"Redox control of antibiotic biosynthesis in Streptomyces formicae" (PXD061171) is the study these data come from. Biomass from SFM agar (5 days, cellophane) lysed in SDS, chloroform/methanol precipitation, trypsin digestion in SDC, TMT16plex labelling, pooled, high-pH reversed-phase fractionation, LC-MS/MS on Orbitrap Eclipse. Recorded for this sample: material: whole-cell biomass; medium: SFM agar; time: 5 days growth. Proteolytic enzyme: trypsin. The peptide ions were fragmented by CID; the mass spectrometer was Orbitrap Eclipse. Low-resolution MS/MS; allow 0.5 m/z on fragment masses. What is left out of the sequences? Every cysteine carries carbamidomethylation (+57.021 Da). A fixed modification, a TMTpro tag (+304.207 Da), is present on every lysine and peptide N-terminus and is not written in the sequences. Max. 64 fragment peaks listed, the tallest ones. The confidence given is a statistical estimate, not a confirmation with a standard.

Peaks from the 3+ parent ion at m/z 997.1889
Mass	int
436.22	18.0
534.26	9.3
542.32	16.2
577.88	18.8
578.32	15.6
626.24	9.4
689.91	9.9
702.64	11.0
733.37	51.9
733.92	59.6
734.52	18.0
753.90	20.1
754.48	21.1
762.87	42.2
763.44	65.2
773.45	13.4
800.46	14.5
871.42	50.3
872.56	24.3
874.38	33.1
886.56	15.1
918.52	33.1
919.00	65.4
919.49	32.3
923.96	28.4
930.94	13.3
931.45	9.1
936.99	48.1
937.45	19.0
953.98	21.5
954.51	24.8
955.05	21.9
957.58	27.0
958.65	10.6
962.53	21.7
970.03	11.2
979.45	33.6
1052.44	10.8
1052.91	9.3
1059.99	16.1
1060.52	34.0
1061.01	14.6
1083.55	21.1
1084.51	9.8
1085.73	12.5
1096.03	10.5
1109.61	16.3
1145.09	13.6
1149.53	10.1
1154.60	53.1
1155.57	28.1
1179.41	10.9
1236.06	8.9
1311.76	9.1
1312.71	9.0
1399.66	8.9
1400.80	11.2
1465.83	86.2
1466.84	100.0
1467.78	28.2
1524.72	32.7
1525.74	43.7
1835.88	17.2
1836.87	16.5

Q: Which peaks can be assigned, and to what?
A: y(7) = 773.45 | y(8) = 886.56 | y(9) = 957.58 | y(10) = 1085.73 | y(12) = 1311.76 | y(14) = 1465.83 | y(14) 2+ = 733.92 | y(18) = 1835.88 | y(18) 2+ = 918.52 | y(19) 2+ = 954.51 | y(21) 2+ = 1060.52 | y(22) 2+ = 1096.03 | b(3) = 534.26 | b(5) = 800.46 | b(6) = 871.42 | b(6) 2+ = 436.22 | b(8) = 1083.55 | b(8) 2+ = 542.32 | b(9) = 1154.60 | b(9) 2+ = 577.88 | b(10) 2+ = 626.24 | b(13) = 1524.72 | b(13) 2+ = 762.87 | b(19) 2+ = 1052.44 | b(13)-H2O 2+ = 753.90 | b(23)-NH3 2+ or b(23)-H2O 2+ = 1236.06 | b(26)-NH3 2+ or b(26)-H2O 2+ = 1399.66 | b(6) 13C = 872.56 | y(9) 13C = 958.65 | b(8) 13C = 1084.51 | b(9) 13C = 1155.57 | y(12) 13C = 1312.71 | y(18) 13C = 1836.87

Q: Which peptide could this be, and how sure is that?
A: {"TAGHEAPDAPGSEPGPEQALASLTLLR": "99%"}